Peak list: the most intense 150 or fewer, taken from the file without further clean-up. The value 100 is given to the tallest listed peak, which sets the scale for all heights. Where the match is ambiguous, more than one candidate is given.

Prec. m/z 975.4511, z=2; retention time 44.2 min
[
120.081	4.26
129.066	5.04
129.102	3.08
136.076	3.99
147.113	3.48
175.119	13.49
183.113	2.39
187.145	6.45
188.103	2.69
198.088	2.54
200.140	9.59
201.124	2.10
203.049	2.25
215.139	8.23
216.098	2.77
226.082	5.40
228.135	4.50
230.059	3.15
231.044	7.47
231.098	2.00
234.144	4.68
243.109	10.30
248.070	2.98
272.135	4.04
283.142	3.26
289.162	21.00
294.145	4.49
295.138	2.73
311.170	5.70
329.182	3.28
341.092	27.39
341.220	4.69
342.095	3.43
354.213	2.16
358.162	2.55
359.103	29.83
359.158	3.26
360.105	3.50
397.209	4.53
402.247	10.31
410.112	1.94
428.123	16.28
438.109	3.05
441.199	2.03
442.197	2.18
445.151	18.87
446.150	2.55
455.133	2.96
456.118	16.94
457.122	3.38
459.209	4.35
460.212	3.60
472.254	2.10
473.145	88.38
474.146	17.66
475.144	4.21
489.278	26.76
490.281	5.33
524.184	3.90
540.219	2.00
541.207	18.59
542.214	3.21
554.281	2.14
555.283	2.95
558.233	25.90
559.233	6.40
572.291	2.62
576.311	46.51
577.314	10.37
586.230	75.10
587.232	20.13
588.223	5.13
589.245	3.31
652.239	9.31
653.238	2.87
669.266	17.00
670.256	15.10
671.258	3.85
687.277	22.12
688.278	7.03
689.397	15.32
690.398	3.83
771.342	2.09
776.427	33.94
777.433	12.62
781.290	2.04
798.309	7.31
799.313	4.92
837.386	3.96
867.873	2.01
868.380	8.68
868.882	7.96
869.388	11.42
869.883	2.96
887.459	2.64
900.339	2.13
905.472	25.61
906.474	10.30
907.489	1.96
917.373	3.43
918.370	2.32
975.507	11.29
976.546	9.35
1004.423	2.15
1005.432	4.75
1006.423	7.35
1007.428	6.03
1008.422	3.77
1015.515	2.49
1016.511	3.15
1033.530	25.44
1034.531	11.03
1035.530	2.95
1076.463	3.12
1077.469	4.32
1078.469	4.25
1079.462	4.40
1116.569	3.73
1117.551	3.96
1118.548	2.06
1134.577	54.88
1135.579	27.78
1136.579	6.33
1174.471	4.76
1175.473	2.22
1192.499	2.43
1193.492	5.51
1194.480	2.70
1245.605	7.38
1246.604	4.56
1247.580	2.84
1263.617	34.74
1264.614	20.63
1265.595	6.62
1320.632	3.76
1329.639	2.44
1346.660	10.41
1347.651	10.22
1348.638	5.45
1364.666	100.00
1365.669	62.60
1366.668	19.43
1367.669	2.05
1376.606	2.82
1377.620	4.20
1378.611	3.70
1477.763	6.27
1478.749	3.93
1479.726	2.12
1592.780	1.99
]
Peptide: C(pyrocam)SQNITETQESLSSLNR [75%]
Peak assignments:
175.119  y1
289.162  y2
402.247  y3
489.278  y4
576.311  y5
689.397  y6
776.427  y7
905.472  y8
1033.530  y9
1134.577  y10
1263.617  y11
1364.666  y12
1477.763  y13
231.044  b2
359.103  b3
473.145  b4
586.230  b5
687.277  b6
917.373  b8
1174.471  b10
272.135  y2-NH3
472.254  y4-NH3
887.459  y8-H2O
1015.515  y9-H2O
1016.511  y9-NH3
1116.569  y10-H2O
1117.551  y10-NH3
1245.605  y11-H2O
1346.660  y12-H2O
341.092  b3-H2O
455.133  b4-H2O
456.118  b4-NH3
669.266  b6-H2O
670.256  b6-NH3
798.309  b7-H2O
900.339  b8-NH3
203.049  a2
445.151  a4
558.233  a5
183.113  int. SL-H2O
187.145  int. IT-CO
188.103  int. SQ-CO
198.088  int. SQ-H2O
200.140  int. NI-CO
201.124  int. SL
215.139  int. IT
216.098  int. SQ
228.135  int. NI
231.098  int. TE
243.109  int. QN
311.170  int. NIT-H2O
329.182  int. NIT
359.158  int. ETQ
342.095  b3-H2O+i
360.105  b3+i
446.150  a4+i
457.122  b4-NH3+i
474.146  b4+i
490.281  y4+i
559.233  a5+i
577.314  y5+i
587.232  b5+i
671.258  b6-NH3+i
688.278  b6+i
690.398  y6+i
777.433  y7+i
799.313  b7-H2O+i
906.474  y8+i
918.370  b8+i
1034.531  y9+i
1035.530  y9+2i
1118.548  y10-NH3+i
1135.579  y10+i
1136.579  y10+2i
1175.473  b10+i
1246.604  y11-H2O+i
1264.614  y11+i
1365.669  y12+i
1366.668  y12+2i
1367.669  y12+3i

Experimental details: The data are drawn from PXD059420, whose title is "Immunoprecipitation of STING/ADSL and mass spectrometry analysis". Sample organism: Homo sapiens. Experimental condition: strain: BT-549; material: cells; genotype: Flag-STING expression; treatment: anti-Flag immunoprecipitation. The digest was prepared with trypsin. The fragmentation method was HCD, and the measurements were made on LTQ Orbitrap Elite.